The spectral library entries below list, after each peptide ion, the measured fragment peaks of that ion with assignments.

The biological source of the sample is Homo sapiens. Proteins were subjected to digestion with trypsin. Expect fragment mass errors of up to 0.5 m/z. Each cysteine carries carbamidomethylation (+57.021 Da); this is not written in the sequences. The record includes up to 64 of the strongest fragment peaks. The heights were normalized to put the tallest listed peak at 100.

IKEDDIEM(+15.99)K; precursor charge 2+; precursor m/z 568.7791
175.1 / 2
212.2 / 3
218.2 / 2
230.5 / 3
238.1 / 2
241.1 / 2
242.2 / 8 b(2)+
251.2 / 8
256.9 / 3
288.1 / 3
294.1 / 8 y(2)+
316.1 / 3
323.2 / 5
351.2 / 6
352.2 / 8
353.2 / 5
371.3 / 11 b(3)+
382.2 / 8
422.3 / 10 b(7)++
423.3 / 7 y(3)+
424.2 / 7
462.0 / 10
484.4 / 81
485.2 / 20
486.3 / 75 b(4)+
488.4 / 38
537.0 / 77
550.6 / 60
551.3 / 59
556.8 / 57
559.4 / 100 prec-H2O++
560.4 / 79
644.3 / 4
651.4 / 10 y(5)+
652.5 / 4 y(5)+ M+1
658.4 / 6
665.6 / 7
687.7 / 4
729.6 / 8
735.7 / 5
739.3 / 7
744.7 / 7
749.4 / 5 y(6)-NH3+
766.3 / 23 y(6)+
773.4 / 4
776.6 / 5
796.3 / 4
831.5 / 11
843.6 / 9 b(7)+
849.4 / 4
877.5 / 8 y(7)-H2O+
887.4 / 6
895.4 / 52 y(7)+
896.4 / 14 y(7)+ M+1
897.4 / 6
938.6 / 6
961.3 / 4
967.5 / 22
968.5 / 15
989.7 / 5
990.4 / 6 b(8)+
991.4 / 4 b(8)+ M+1
1008.4 / 2
1023.5 / 3 y(8)+
Certainty: 0.99

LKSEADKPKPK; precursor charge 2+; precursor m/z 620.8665
192.0 / 4
213.2 / 1
227.0 / 2
242.2 / 2 b(2)+
244.1 / 5 y(2)+
308.3 / 5
346.1 / 2
352.1 / 5
355.4 / 3 y(3)-NH3+
374.0 / 2
389.8 / 5
392.3 / 4 y(7)++
412.1 / 2
419.5 / 2
444.1 / 5
469.3 / 9 y(4)+
485.2 / 11
500.5 / 13 y(9)++
525.1 / 15
530.8 / 12
540.8 / 13
543.1 / 30
561.0 / 43
586.2 / 22
597.5 / 23 y(5)+
598.6 / 19
602.4 / 31
603.1 / 62
612.0 / 100 prec-H2O++
694.6 / 5
698.9 / 4
712.5 / 2 y(6)+
727.0 / 8
735.3 / 5
756.5 / 3
772.7 / 16
783.5 / 6 y(7)+
784.7 / 11
785.7 / 5
810.9 / 3
866.5 / 5
871.5 / 2
872.9 / 3
894.7 / 6 y(8)-H2O+
895.5 / 5
911.9 / 2
912.6 / 4 y(8)+
964.5 / 2
980.4 / 3
981.6 / 11 y(9)-H2O+
997.6 / 21 b(9)+
999.4 / 47 y(9)+
1000.7 / 28
1001.5 / 5
1011.4 / 2
1100.2 / 2
1202.1 / 2
Certainty: 0.99

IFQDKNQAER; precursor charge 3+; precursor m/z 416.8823
120.1 / 1
129.0 / 1
175.1 / 3 y(1)+
186.2 / 2
233.1 / 16 a(2)+
234.2 / 3
237.0 / 1
243.6 / 1
261.1 / 14 b(2)+
262.3 / 2
304.2 / 3 y(2)+
309.3 / 2 y(5)++
312.2 / 4
315.1 / 2
318.9 / 2
320.0 / 2
373.4 / 6
379.4 / 6
385.0 / 7
389.1 / 6 b(3)+
399.0 / 16
405.1 / 6
407.4 / 94
408.5 / 65
430.7 / 9 y(7)++
431.4 / 5
477.6 / 2
486.1 / 40
486.9 / 16
494.9 / 100 y(8)++
495.8 / 10
503.3 / 2
551.1 / 3
560.1 / 3
567.4 / 3
568.5 / 41 y(9)++
569.4 / 6
580.8 / 1
588.5 / 2
589.5 / 1
646.3 / 2
647.3 / 2
648.4 / 2
702.6 / 1
Certainty: 0.99

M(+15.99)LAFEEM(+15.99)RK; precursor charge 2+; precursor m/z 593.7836
233.1 / 2
261.1 / 2
332.1 / 3 b(3)+
450.3 / 1 y(3)+
463.6 / 2
474.3 / 2
529.7 / 8
530.4 / 6
548.4 / 3
553.5 / 5
562.0 / 100
562.9 / 4
584.7 / 10 prec-H2O++
585.4 / 3
708.4 / 2 y(5)+
709.4 / 1 y(5)+ M+1
730.4 / 3
731.4 / 1
791.4 / 1
843.6 / 1
855.4 / 5 y(6)+
856.4 / 2
926.5 / 4 y(7)+
927.5 / 2 y(7)+ M+1
944.5 / 6
945.6 / 3
1057.6 / 2
1058.6 / 1
Certainty: 0.99